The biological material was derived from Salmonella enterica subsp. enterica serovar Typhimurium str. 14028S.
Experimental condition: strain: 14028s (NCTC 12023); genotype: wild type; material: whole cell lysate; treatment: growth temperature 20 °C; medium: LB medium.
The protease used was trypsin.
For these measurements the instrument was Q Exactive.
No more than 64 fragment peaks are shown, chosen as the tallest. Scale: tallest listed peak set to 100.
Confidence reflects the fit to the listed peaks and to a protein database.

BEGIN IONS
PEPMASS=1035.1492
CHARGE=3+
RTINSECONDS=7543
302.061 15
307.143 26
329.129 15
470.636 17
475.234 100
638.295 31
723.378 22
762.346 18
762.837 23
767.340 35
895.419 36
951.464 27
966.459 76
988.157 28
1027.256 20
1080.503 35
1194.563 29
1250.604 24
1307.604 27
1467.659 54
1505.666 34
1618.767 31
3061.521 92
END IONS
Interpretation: VAYDTAHYC[+57.0215]LLDTLGC[+57.0215]GLEALEYPAC[+57.0215]K, probability 0.90
Modifications: carbamidomethylation on C9, carbamidomethylation on C16 and carbamidomethylation on C26 | Calculated mass: 3102.4137 Da | Precursor mass error: +3.9 ppm | Intensity explained: 56% | Backbone bonds with an ion: 10 of 26 | Residues the ladder does not order: V1-L11, D12-T13, G15-C16, G17-L18, A20-L21, P24-A25, C26-K27
Fragment assignments: 307.143 [y2], 329.129 [int(PAC[+57.0215])], 475.234 [y4], 638.295 [y5], 762.346 [b13++], 767.340 [y6], 951.464 [y8], 1080.503 [y9], 1250.604 [y11], 1307.604 [b11], 1467.659 [y13], 1505.666 [b13-H2O], 1618.767 [b14-H2O]